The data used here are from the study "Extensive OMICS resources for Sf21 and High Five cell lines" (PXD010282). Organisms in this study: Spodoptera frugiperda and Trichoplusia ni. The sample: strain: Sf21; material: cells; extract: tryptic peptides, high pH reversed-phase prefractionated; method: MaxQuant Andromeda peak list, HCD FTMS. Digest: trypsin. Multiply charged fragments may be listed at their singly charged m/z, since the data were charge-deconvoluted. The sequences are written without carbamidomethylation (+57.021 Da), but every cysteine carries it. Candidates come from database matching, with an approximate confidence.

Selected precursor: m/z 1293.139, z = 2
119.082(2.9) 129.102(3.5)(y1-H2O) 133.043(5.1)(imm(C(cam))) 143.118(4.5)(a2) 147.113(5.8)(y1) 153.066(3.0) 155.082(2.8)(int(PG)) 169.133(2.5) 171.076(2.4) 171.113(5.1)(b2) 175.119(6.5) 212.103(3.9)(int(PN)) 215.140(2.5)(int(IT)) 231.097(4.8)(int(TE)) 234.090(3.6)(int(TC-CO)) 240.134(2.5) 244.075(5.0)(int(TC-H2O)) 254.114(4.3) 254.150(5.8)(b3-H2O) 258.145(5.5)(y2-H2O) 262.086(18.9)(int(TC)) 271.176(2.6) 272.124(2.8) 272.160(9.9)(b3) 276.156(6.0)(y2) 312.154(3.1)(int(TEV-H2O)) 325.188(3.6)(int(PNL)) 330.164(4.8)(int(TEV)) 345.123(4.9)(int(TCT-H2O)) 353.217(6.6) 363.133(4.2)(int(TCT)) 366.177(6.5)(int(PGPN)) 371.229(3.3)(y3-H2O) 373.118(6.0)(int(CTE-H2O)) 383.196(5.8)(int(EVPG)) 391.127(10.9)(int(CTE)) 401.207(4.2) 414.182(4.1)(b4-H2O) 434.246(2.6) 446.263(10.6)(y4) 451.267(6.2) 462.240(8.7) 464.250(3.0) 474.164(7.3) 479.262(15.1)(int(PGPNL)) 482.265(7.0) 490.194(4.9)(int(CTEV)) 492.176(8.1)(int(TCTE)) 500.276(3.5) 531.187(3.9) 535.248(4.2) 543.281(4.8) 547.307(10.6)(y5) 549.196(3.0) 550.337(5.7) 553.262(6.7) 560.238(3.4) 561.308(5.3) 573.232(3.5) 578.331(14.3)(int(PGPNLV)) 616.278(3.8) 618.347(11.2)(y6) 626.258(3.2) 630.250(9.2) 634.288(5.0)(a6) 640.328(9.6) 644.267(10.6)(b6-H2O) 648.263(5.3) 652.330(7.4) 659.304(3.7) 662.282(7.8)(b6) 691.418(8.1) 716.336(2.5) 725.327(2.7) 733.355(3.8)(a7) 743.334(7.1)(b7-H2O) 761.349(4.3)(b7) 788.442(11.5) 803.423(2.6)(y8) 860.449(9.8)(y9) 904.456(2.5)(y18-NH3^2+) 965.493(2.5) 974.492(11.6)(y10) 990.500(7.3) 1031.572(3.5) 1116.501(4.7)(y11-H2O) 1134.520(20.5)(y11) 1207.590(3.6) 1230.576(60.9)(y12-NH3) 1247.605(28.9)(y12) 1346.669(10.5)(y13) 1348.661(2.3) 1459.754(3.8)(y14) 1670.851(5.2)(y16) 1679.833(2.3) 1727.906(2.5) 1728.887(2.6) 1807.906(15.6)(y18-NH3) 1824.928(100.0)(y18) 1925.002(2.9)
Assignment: GITCTEVPGPNLVLCNGGQATGLEK (prob. 0.99)
Elemental formula: C108H181N31O38S2 | Matched intensity: 71% | Bond coverage: 17 of 24 | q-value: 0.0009 | From protein: Alkylated DNA repair protein alkB homolog 8 (LOC118263392, A0A9R0F4A7) | Location: 23-47 | Organism: Spodoptera frugiperda | Precursor neutral mass: 2584.263 Da